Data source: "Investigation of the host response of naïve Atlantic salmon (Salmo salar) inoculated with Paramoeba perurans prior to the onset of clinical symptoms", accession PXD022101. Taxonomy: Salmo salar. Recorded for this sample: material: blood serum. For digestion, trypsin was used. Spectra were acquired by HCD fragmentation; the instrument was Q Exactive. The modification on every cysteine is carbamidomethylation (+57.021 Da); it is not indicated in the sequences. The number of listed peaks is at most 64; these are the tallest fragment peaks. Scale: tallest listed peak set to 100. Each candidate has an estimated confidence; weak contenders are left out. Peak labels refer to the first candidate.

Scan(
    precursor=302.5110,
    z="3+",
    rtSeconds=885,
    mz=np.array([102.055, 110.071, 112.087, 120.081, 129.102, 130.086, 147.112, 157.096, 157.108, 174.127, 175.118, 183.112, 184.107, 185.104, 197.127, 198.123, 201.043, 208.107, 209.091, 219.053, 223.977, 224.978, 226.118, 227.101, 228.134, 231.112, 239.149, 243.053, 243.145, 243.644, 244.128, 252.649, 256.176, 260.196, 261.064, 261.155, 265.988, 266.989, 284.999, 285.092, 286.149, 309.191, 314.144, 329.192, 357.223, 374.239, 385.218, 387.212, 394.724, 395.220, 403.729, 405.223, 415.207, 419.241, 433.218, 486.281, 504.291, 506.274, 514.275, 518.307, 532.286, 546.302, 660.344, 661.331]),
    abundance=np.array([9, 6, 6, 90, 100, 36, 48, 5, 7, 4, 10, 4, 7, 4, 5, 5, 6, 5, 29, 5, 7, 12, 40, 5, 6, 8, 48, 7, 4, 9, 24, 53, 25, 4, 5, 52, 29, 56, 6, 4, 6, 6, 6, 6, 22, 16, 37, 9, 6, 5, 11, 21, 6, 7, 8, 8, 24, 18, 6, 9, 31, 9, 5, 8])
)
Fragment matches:
* 147.11 = y1
* 261.16 = y2
* 374.24 = y3
* 403.73 = y6^2
* 256.18 = b2
* 385.22 = b3
* 532.29 = b4
* 129.10 = y1-18
* 130.09 = y1-17
* 243.15 = y2-18
* 244.13 = y2-17
* 394.72 = y6-18^2
* 239.15 = b2-17
* 120.08 = b2-17^2
* 184.11 = b3-18^2
* 514.28 = b4-18
* 357.22 = a3
* 504.29 = a4
* 228.13 = internal-LN
* 286.15 = internal-RE
* 415.21 = internal-REF-18
* 433.22 = internal-REF
* 546.30 = internal-REFL
* 102.06 = Imm-E
* 112.09 = Imm-R-17
Ranking:
* VREFLNK (firm, 99%)
PTMs: none
Chemical formula: C41H68N12O11
Theoretical neutral mass: 904.5131 Da
Matched intensity: 59%
Bond coverage: 6 of 6
Species: Salmo salar